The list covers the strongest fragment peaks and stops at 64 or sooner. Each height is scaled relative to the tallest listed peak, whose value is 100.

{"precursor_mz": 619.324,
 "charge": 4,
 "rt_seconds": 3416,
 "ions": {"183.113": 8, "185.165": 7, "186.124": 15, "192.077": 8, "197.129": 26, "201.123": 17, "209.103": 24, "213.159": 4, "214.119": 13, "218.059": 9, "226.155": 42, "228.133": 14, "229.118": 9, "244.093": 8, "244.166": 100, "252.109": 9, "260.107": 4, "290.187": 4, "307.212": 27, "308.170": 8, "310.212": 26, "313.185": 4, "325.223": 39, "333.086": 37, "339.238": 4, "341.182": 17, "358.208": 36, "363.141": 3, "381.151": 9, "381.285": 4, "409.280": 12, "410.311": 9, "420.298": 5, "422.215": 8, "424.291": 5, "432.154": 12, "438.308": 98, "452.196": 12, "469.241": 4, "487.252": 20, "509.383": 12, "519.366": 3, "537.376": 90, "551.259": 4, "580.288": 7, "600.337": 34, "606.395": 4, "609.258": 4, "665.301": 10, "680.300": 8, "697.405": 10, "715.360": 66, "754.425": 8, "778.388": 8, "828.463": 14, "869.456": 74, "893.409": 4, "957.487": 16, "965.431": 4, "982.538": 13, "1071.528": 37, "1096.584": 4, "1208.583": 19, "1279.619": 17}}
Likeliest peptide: KPVIVC[+57.0215]GDLNVAHNEIDLENPK
Certainty: 99%
Competing matches: -
Modified residues: carbamidomethylation on C6
Chemical formula: C107H176N30O35S
Calculated monoisotopic mass: 2473.2635 Da
Intensity explained: 91%
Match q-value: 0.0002
Matched peaks:
  244.166 y2
  438.308 b4
  537.376 b5
  869.456 b8
  715.360 y6
  226.155 b2
  325.223 b3
  333.086 int(C[+57.0215]GD)
  1071.528 y9
  358.208 y3
  600.337 y5
  307.212 b3-18
  197.129 int(PV)
  310.212 int(PVI)
  209.103 int(AH)
  487.252 y4
  1208.583 y10
  341.182 y3-17
  1279.619 y11
  201.123 int(DL-28)
  957.487 y8
  186.124 int(NV-28)
  228.133 int(LN)
  982.538 b9
  214.119 int(NV)
  432.154 int(VC[+57.0215]GD)
  452.196 int(AHNE)
  409.280 int(PVIV)
  509.383 a5
  697.405 b6
  252.109 int(HN)
  218.059 int(C[+57.0215]G)
  381.151 int(HNE)
  229.118 int(DL)
  410.311 a4
  308.170 int(VAH)
  244.093 int(NE)
  754.425 b7
  422.215 int(NVAH)
  185.165 int(VI-28)
  420.298 b4-18
  1096.584 b10
  469.241 y4-18
  260.107 int(VC[+57.0215])
  213.159 int(VI)
  519.366 b5-18
  363.141 int(HNE-18)

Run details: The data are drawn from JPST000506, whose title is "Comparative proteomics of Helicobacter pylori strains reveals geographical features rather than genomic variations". Recorded for this sample: organism: Helicobacter pylori. The digestion used trypsin.